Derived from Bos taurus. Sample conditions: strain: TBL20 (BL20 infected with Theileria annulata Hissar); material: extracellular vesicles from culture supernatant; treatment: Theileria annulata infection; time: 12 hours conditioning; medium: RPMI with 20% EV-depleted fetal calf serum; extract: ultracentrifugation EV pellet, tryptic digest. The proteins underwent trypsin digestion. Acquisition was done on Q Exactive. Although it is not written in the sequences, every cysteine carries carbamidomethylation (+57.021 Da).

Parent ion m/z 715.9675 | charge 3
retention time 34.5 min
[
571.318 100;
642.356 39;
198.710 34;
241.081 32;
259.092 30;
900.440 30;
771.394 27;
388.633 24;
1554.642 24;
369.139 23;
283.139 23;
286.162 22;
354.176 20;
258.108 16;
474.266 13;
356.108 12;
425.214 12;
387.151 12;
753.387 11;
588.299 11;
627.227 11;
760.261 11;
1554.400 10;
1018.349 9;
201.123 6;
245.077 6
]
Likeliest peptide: EEQEEDEEEVEEAPGQAAK
Probability: 99%
Molecular formula: C86H132N22O42; Theoretical neutral mass: 2144.8869 Da; Protein: Protein 4.1 (EPB41L2, A0A3Q1LWK1); Organism: Bos taurus; Measured neutral mass: 2144.881 Da
Peak annotations: 201.123: y2-17; 241.081: b2-18; 245.077: internal ED; 258.108: internal EQ; 259.092: b2; 283.139: internal PGQ; 286.162: y6^2; 354.176: internal APGQ; 369.139: b3-18; 387.151: b3; 425.214: internal PGQAA; 474.266: y5; 571.318: y6; 627.227: b5-18; 642.356: y7; 753.387: y8-18; 760.261: b6; 771.394: y8; 900.440: y9; 1018.349: b8